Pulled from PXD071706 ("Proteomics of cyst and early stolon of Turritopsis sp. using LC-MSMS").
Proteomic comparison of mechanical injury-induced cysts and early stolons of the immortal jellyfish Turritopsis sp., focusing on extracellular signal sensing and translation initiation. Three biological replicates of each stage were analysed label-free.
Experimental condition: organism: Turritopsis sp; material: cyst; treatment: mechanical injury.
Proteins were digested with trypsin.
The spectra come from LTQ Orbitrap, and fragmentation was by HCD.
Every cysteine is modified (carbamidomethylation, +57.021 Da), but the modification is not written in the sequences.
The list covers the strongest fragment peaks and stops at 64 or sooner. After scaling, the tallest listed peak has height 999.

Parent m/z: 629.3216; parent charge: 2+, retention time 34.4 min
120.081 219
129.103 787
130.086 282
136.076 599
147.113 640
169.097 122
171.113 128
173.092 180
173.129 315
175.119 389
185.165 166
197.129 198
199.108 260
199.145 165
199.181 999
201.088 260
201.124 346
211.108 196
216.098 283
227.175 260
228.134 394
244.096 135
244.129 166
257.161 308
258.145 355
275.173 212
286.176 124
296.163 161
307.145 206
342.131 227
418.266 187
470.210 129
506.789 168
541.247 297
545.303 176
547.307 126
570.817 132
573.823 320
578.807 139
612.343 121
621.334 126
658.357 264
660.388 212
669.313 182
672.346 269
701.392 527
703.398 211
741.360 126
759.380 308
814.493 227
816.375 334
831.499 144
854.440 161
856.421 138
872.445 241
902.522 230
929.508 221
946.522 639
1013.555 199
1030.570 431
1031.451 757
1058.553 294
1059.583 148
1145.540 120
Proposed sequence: IISQFQAYCK
Confidence: 0.99
Lower-ranked matches: none
PTMs: only the fixed ones; Elemental formula: C57H88N14O16S; Monoisotopic mass: 1256.6223 Da; Matched intensity: 33%; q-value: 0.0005; Measured neutral mass: 1256.629 Da; Residues the ladder does not order: S3-Q4
Annotated peaks: F immonium at 120.081, y1-H2O at 129.103, y1-NH3 at 130.086, Y immonium at 136.076, y1 at 147.113, a2 at 199.181, b2 at 227.175, y2 at 307.145, y3 at 470.210, y4 at 541.247, y5 at 669.313, y6 at 816.375, y8 at 1031.451